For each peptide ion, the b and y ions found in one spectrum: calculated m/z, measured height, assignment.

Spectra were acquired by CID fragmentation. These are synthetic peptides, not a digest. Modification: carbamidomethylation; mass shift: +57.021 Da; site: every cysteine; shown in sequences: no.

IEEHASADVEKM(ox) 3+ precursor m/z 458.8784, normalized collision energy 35
166.053 23 y1
212.099 3 y3^2+
243.134 21 b2
255.121 3 b4^2+
261.633 12 y4^2+
290.640 7 b5^2+
294.148 13 y2
319.147 11 y5^2+
334.156 14 b6^2+
354.665 4 y6^2+
369.674 20 b7^2+
372.177 9 b3
398.181 9 y7^2+
423.191 54 y3
427.188 100 b8^2+
433.700 9 y8^2+
476.722 9 b9^2+
502.229 9 y9^2+
509.235 12 b4
522.259 42 y4
541.243 7 b10^2+
566.751 81 y10^2+
605.291 44 b11^2+
631.272 70 y11^2+
637.286 53 y5
667.305 10 b6
708.323 14 y6
738.342 10 b7
795.355 7 y7
853.369 16 b8
866.392 3 y8
952.437 1 b9
1081.480 3 b10

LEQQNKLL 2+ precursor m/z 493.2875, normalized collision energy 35
243.134 17 b2
244.166 2 y4^2+
245.186 11 y2
371.193 16 b3
372.224 15 y6^2+
373.281 4 y3
427.740 100 b7^2+
436.745 12 y7^2+
487.324 4 y4
499.251 2 b4
613.294 5 b5
615.382 8 y5
741.389 27 b6
743.441 23 y6
854.473 35 b7
872.484 3 y7

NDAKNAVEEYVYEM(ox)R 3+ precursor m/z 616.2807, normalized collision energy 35
230.077 3 b2
301.114 4 b3
307.634 2 y4^2+
322.154 15 y2
357.182 11 b7^2+
421.704 11 b8^2+
429.209 2 b4
438.700 15 y6^2+
451.197 35 y3
486.225 34 b9^2+
503.221 11 y7^2+
543.252 7 b5
567.742 100 y8^2+
698.823 23 b12^2+
713.329 64 y5
763.344 14 b13^2+
773.864 6 y12^2+
809.383 14 y13^2+
836.862 16 b14^2+
842.400 11 b8
866.896 5 y14^2+
876.392 13 y6
971.443 29 b9
1005.435 6 y7
1134.477 15 y8

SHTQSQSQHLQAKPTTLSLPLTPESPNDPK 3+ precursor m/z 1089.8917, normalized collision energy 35
511.226 1 b9^2+
567.768 1 b10^2+
570.288 2 y5
631.797 2 b11^2+
657.320 5 y6
667.316 4 b12^2+
669.295 2 b6
731.363 10 b13^2+
756.327 1 b7
779.890 1 b14^2+
830.414 1 b15^2+
855.451 1 y16^2+
880.937 2 b16^2+
883.416 14 y8
884.386 10 b8
903.978 4 y17^2+
937.479 12 b17^2+
968.025 4 y18^2+
980.995 9 b18^2+
984.463 7 y9
1003.544 5 y19^2+
1021.445 4 b9
1037.537 80 b19^2+
1067.573 3 y20^2+
1124.115 1 y21^2+
1134.529 9 b10
1142.606 8 b21^2+
1193.130 22 b22^2+
1194.600 59 y11
1241.656 1 b23^2+
1262.587 7 b11
1300.190 3 y24^2+
1306.177 9 b24^2+
1307.684 11 y12
1333.624 8 b12
1349.693 3 b25^2+
1394.716 7 y13
1398.220 1 b26^2+
1407.735 4 y26^2+
1461.719 7 b13
1471.765 3 y27^2+
1507.800 1 y14
1512.755 100 b28^2+
1522.288 4 y28^2+
1608.848 1 y15
1806.948 5 y17

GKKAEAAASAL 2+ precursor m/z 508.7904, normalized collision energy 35
186.124 6 b2
203.139 13 y2
257.653 1 b5^2+
290.171 8 y3
293.171 1 b6^2+
314.219 4 b3
328.690 4 b7^2+
361.208 6 y4
364.208 17 b8^2+
385.256 12 b4
407.725 18 b9^2+
416.232 4 y9^2+
432.245 6 y5
443.243 100 b10^2+
480.280 4 y10^2+
514.298 10 b5
585.336 22 b6
632.325 9 y7
656.373 35 b7
703.362 3 y8
727.410 57 b8
814.442 30 b9
831.457 13 y9
885.479 15 b10

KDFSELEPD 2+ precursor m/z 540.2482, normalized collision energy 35
231.098 53 y2
360.140 5 y3
391.198 2 b3
425.203 2 b7^2+
473.224 8 y4
478.230 2 b4
602.267 1 y5
607.272 5 b5
689.299 3 y6
720.356 12 b6
836.367 1 y7
849.399 100 b7
951.394 2 y8

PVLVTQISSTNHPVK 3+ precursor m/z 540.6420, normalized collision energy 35
197.128 6 b2
310.213 5 b3
343.234 6 y3
391.711 2 y7^2+
409.281 3 b4
435.227 6 y8^2+
480.293 2 y4
491.769 3 y9^2+
510.329 2 b5
555.799 2 y10^2+
594.336 2 y5
606.323 9 y11^2+
638.387 12 b6
639.346 9 b12^2+
655.857 19 y12^2+
687.872 1 b13^2+
695.383 5 y6
712.399 100 y13^2+
737.407 4 b14^2+
751.471 3 b7
761.933 13 y14^2+
782.416 8 y7
869.448 14 y8
982.532 3 y9

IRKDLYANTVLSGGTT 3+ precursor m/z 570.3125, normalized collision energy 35
395.235 6 b6^2+
422.188 6 y5
430.753 12 b7^2+
538.298 12 b9^2+
587.833 18 b10^2+
644.375 24 b11^2+
687.891 18 b12^2+
716.401 24 b13^2+
744.912 35 b14^2+
795.436 100 b15^2+

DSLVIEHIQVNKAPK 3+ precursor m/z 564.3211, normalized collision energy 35
203.066 3 b2
244.166 2 y2
315.203 2 y3
316.150 12 b3
392.737 1 y7^2+
397.706 4 b7^2+
415.219 11 b4
449.279 2 y8^2+
518.277 7 b9^2+
528.303 3 b5
557.341 1 y5
582.330 16 y10^2+
638.872 100 y11^2+
656.409 3 y6
657.345 2 b6
688.406 95 y12^2+
688.880 96 b12^2+
724.399 3 b13^2+
744.948 70 y13^2+
772.925 1 b14^2+
784.468 2 y7
788.464 1 y14^2+
794.404 1 b7